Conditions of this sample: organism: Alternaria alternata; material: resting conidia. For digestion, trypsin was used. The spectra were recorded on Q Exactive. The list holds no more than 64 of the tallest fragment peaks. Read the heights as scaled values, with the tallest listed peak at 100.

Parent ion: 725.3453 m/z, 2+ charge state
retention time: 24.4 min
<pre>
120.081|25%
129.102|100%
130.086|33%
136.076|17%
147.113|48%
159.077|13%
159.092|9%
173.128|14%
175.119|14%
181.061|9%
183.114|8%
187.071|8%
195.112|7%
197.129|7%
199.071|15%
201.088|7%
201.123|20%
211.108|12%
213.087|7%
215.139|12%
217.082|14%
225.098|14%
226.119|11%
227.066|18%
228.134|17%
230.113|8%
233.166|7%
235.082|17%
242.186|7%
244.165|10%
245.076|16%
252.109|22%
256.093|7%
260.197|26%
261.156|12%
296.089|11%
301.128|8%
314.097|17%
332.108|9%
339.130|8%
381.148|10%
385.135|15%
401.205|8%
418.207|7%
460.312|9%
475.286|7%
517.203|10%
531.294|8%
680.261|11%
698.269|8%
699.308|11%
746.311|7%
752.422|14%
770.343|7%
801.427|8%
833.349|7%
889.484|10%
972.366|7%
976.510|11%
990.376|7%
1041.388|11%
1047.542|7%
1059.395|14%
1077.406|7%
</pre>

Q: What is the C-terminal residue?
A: Residue: lysine (K).

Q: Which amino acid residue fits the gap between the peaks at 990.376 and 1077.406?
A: Between the peaks lies a gap of 87.030, matching serine (S), for which the residue mass is 87.032.

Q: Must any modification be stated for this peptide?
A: No.

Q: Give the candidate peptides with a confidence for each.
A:
  EDSAASHYESILK - 99%

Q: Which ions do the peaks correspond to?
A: {"147.113": "y1", "260.197": "y2", "460.312": "y4", "752.422": "y6", "889.484": "y7", "976.510": "y8", "1047.542": "y9", "245.076": "b2", "332.108": "b3", "698.269": "b7", "990.376": "b9", "1077.406": "b10", "129.102": "y1-18", "130.086": "y1-17", "242.186": "y2-18", "227.066": "b2-18", "314.097": "b3-18", "385.135": "b4-18", "680.261": "b7-18", "972.366": "b9-18", "1059.395": "b10-18", "217.082": "a2", "230.113": "internal SAA", "517.203": "internal SHYE", "136.076": "imm Y"}

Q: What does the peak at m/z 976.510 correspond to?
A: m/z 976.510 corresponds to y8, i.e. the last 8 residues (SHYESILK), charge 1+.

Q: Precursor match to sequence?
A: Calculated m/z: 725.3464; error: -1.6 ppm.

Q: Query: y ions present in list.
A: y1, y2, y4, y6, y7, y8 and y9.

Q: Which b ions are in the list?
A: b2, b3, b7, b9 and b10.